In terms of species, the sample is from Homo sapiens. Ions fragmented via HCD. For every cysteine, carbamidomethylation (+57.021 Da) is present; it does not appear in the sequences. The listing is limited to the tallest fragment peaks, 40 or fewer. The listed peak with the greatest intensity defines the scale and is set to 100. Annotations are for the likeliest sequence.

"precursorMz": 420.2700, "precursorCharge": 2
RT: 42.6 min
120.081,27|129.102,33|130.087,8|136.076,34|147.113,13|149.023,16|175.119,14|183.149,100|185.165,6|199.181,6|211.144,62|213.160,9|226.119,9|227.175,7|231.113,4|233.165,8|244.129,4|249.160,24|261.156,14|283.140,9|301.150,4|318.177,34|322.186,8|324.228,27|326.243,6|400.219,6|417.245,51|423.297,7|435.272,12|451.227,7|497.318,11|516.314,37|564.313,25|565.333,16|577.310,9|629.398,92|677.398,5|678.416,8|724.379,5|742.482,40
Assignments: y1 147.113 | y2 261.156 | y3 318.177 | y4 417.245 | y5 516.314 | y6 629.398 | y7 742.482 | b2 211.144 | b3 324.228 | b4 423.297 | y1-H2O 129.102 | y1-NH3 130.087 | y2-NH3 244.129 | y3-NH3 301.150 | y4-NH3 400.219 | a2 183.149 | int(LV-CO) 185.165 | int(LL-CO) 199.181 | int(LV) 213.160 | int(LL) 227.175 | int(LLV) 326.243
Peptide call: PLLVVGNK 0.95
Elemental formula: C39H70N10O10
Calculated mass: 838.5276 Da
Matched intensity: 69%
Backbone bonds with an ion: 7 of 7
Order taken from the database: none